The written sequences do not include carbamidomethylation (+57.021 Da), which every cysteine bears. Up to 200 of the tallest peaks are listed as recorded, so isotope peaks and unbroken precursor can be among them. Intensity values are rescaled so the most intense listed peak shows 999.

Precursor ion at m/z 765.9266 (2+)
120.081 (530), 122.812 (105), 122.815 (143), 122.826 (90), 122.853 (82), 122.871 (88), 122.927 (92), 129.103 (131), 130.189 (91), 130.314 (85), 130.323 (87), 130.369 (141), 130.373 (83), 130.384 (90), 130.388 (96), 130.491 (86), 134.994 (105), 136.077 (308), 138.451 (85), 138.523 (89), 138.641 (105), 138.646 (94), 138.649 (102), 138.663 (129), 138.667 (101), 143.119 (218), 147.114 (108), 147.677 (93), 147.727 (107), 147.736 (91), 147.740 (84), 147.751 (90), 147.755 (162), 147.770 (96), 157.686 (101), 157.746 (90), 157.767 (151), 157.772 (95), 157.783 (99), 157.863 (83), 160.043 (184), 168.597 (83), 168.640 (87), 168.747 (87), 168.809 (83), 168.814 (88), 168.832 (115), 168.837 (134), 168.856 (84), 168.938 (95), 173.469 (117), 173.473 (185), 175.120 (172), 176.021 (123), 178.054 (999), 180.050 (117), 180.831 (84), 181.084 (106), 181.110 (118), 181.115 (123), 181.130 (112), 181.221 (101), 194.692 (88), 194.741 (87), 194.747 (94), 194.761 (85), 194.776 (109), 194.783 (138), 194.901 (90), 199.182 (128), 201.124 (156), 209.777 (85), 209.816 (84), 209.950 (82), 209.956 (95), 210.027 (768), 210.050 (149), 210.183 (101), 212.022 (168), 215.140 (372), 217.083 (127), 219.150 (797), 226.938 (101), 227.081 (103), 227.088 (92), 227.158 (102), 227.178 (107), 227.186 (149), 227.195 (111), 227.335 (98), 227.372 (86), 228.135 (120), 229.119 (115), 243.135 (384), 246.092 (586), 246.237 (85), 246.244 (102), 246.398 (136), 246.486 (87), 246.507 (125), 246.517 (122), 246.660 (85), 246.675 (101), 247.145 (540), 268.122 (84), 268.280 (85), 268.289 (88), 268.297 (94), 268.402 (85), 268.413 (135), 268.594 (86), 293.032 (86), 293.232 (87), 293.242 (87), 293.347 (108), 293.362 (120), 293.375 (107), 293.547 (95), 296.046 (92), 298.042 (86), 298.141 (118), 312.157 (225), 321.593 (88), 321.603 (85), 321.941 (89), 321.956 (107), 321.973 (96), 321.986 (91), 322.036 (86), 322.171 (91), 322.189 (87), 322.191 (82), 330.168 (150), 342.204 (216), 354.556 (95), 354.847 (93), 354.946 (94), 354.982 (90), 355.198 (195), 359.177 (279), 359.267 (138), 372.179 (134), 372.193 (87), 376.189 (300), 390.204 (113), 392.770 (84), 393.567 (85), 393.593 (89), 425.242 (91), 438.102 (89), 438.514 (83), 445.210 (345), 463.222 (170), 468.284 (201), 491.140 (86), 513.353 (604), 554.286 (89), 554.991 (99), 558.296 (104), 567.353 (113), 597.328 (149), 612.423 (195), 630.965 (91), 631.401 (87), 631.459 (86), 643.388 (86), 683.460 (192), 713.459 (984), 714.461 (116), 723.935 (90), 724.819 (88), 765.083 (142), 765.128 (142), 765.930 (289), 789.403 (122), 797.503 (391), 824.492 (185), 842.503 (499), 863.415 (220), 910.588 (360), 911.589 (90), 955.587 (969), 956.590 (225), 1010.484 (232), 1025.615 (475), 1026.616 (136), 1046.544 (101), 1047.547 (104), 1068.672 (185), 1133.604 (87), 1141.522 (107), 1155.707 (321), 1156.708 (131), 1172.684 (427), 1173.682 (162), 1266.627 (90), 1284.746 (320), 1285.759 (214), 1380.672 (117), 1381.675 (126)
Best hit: MNLFDLNAVPIKR, probability 99%
Molecular formula: C69H115N19O18S
Theoretical neutral mass: 1529.8388 Da
Mass error: -0.1 ppm
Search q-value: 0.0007
Protein match: Large ribosomal subunit protein uL15 (rplO, Q1Q158)
Position in protein: 1-13
Organism: Kuenenia stuttgartiensis
Neutral mass: 1529.839 Da
Order not fixed by the main ion series: M1-N2, P10-K12
Interpreted peaks: [(175.120, "y1"), (513.353, "y4"), (612.423, "y5"), (683.460, "y6"), (797.503, "y7"), (910.588, "y8"), (1025.615, "y9"), (1172.684, "y10"), (643.388, "y11^2+"), (246.092, "b2"), (359.177, "b3"), (765.930, "p^2+"), (120.081, "imm F"), (911.589, "y8 isotope"), (1026.616, "y9 isotope"), (1173.682, "y10 isotope")]

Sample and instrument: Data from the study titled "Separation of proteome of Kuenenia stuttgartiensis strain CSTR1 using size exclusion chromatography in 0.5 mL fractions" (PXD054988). The sample under study is from Candidatus Kuenenia stuttgartensis. Conditions of this sample: run type: fraction series; strain: CSTR1; material: cell extract; extract: size exclusion fraction F4 (0.5 mL); fraction: F4. The proteins underwent trypsin digestion. Recorded with HCD fragmentation (instrument: Orbitrap Fusion).